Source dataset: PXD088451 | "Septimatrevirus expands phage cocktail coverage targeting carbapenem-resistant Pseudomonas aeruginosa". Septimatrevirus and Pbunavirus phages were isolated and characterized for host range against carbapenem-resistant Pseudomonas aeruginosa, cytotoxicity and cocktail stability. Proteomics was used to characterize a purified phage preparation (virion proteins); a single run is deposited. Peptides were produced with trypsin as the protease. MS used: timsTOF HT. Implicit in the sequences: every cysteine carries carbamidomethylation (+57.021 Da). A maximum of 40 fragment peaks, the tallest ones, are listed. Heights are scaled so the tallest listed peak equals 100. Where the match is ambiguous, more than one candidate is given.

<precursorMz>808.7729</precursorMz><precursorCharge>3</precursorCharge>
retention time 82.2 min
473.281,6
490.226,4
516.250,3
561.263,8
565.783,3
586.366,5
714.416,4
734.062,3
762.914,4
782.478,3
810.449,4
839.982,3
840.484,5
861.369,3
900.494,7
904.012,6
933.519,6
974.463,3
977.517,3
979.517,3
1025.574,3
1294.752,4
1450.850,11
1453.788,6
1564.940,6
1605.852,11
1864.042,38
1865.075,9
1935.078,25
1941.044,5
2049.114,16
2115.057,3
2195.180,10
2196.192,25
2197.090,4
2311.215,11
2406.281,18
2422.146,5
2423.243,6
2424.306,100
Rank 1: IDFNAGQDIRPLLAGEQLAQVR, probability 0.99
Chemical formula: C106H174N32O33
Calculated mass: 2423.2921 Da
Intensity explained: 75%
Precursor neutral mass: 2423.297 Da
Stretches of unproven order: P11-L13, G15-E16, A19-R22
Fragment matches: y4+ (473.28), b4+ (490.23), b5+ (561.26), b10++ (565.78), y5+ (586.37), y6+ (714.42), b14++ (762.91), y14++ (782.48), y15++ (839.98), y15++ iso1 (840.48), b8+ (861.37), y8+ (900.49), y16++ (904.01), b9+ (974.46), y12+ (1294.75), y13+ (1450.85), b13+ (1453.79), y17+ (1864.04), y18+ (1935.08), y19+ (2049.11), y20+ (2196.19), y21+ (2311.22), precursor+ (2424.31)